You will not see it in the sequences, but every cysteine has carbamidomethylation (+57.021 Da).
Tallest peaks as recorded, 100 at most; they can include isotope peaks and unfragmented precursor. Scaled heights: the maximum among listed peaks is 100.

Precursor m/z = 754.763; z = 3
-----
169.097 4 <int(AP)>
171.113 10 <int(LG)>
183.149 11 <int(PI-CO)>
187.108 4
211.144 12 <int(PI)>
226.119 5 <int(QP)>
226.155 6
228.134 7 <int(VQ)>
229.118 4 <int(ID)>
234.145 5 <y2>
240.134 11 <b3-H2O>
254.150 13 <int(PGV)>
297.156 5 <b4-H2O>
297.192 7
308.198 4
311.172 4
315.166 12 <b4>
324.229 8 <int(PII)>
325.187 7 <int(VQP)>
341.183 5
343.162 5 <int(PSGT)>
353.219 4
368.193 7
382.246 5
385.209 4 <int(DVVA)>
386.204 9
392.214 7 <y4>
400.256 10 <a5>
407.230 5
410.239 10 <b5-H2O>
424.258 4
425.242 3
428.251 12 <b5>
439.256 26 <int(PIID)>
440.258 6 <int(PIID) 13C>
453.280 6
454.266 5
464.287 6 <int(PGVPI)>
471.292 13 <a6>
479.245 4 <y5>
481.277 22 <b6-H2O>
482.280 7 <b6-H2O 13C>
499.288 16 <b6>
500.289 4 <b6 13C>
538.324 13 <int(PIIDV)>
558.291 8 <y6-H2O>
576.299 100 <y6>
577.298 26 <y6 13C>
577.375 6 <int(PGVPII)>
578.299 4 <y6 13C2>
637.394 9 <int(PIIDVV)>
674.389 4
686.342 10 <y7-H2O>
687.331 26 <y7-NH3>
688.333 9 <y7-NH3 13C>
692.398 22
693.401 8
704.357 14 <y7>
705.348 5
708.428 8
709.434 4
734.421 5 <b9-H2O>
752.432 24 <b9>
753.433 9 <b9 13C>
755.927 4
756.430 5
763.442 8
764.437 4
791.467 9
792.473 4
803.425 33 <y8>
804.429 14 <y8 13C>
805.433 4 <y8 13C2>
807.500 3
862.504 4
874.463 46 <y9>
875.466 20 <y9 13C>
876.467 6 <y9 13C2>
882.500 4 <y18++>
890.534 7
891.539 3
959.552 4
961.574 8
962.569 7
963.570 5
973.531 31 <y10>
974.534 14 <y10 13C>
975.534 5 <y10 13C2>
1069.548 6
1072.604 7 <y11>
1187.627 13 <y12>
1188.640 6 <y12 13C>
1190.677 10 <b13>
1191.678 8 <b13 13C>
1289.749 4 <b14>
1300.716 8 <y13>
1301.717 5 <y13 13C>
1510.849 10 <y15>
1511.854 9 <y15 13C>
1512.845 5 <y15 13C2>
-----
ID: GSLGLAPGVPIIDVVAVQPSGTSK, probability 99%
Formula: C101H172N26O32
Theoretical neutral mass: 2261.2631 Da
Explained intensity: 79%
Order not fixed by the main ion series: G1-G4, P7-V9, P10-I11, G21-T22, S23-K24

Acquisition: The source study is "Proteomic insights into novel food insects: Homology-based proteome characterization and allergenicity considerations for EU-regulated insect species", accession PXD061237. Sample details: material: dried whole insect powder. Proteolysis was carried out with trypsin. Data were collected on Q Exactive HF.